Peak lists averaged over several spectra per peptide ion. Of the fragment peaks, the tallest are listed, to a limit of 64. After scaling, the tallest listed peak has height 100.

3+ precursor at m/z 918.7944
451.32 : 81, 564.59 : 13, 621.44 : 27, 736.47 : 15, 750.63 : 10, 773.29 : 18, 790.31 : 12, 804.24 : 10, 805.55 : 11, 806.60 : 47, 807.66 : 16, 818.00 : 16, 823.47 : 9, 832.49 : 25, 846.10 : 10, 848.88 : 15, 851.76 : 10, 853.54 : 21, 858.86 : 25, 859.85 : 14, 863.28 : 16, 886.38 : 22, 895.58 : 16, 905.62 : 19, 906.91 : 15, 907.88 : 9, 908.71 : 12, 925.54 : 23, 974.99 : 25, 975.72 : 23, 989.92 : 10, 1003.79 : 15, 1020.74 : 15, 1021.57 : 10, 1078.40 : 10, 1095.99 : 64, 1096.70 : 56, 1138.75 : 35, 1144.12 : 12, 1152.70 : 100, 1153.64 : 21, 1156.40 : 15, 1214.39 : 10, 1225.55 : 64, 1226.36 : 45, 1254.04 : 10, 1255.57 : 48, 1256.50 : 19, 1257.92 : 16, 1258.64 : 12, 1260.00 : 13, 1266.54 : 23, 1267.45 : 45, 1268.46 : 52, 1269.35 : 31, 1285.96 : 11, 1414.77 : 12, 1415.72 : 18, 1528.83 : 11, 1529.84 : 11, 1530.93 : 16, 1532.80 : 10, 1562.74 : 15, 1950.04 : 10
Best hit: (+304.21)-ENYGC(+57.02)EVVC(+57.02)FTADVGQGIK(+304.21) (99%)
PTMs: an iTRAQ 8-plex tag on the N-terminus, carbamidomethylation on C5, carbamidomethylation on C9 and an iTRAQ 8-plex tag on K19
Elemental formula: C105[13C]14H188N30[15N]2O38S2
Monoisotopic mass: 2753.3614 Da
Cleavages seen: 12 of 18
Protein's organism: Arabidopsis thaliana
Stretches of unproven order: E1-V7
Fragment ions: {"y1": 451.32, "y3": 621.44, "y5": 806.60, "y6": 905.62, "y7": 1020.74, "y11^2+": 750.63, "b7": 1156.40, "b8": 1255.57, "b9": 1415.72, "b10": 1562.74, "b11^2+": 832.49, "b13^2+": 925.54, "b14^2+": 974.99, "b15^2+": 1003.79, "b17^2+": 1095.99, "b18^2+": 1152.70, "b11-18^2+": 823.47, "b12-18^2+": 858.86, "y5 M+1": 807.66, "y7 M+1": 1021.57, "b8 M+1": 1256.50}

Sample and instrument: Sample: Arabidopsis thaliana. Peptide fragmentation: CID. Fragment tolerance: 0.5 m/z.